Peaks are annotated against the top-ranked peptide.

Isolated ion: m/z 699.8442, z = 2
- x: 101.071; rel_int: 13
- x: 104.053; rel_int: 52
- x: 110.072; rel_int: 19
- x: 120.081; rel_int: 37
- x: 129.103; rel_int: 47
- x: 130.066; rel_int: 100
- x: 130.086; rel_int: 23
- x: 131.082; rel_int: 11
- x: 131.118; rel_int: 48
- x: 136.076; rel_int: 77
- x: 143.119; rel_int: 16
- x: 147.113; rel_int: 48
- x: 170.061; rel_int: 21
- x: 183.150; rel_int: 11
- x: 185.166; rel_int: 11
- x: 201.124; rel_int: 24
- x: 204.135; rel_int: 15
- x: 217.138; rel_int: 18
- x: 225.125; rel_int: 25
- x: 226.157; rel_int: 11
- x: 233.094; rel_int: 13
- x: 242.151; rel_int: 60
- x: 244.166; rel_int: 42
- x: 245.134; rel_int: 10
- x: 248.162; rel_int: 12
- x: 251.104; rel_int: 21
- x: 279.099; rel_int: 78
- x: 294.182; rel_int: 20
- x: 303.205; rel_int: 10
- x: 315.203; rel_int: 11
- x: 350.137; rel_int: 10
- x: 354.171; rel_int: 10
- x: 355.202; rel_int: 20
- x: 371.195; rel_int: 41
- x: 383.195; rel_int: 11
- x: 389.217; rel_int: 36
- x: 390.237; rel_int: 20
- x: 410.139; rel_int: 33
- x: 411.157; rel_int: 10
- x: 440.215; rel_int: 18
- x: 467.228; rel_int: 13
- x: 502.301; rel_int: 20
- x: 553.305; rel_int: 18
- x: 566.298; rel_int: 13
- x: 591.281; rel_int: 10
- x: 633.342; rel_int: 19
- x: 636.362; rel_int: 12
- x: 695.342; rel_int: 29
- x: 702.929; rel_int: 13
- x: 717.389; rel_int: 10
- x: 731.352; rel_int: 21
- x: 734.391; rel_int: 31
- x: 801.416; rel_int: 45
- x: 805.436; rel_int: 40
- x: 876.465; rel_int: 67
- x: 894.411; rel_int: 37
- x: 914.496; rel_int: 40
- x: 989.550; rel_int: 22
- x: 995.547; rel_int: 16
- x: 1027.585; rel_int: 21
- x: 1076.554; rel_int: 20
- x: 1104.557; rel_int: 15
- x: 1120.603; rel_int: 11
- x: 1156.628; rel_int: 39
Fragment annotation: y1 (147.113) | y2 (204.135) | y4 (389.217) | y5 (502.301) | y6 (633.342) | y7 (734.391) | y8 (805.436) | y9 (876.465) | y10 (989.550) | b2 (279.099) | b3 (410.139) | y1-H2O (129.103) | y1-NH3 (130.086) | a2 (251.104) | imm(Q) (101.071) | imm(M) (104.053) | imm(Y) (136.076)
First choice: YDMLAATMLGQGK, 0.99
Mods: none
Molecular formula: C60H99N15O19S2
Error: +4.0 ppm
Share of listed intensity explained: 38%
Protein: Delta-1-pyrroline-5-carboxylate dehydrogenase, mitochondrial (PUT2, P07275)
Location: 141-153
Stretches of unproven order: Y1-D2, G10-Q11
Likely interfering peptide: LQEIITFYSGVK (2+), giving b2 (242.151) | y3 (303.205) | b3 (371.195) | y4 (390.237) | y5 (553.305) | y7 (801.416) | y9 (1027.585) | y10 (1156.628)

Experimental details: The sample was taken from Saccharomyces cerevisiae. Conditions of this sample: material: mitochondria; genotype: fmp40 deletion; method: Orbitrap Exploris 480, DDA positive mode. The proteins underwent trypsin digestion. These are HCD spectra.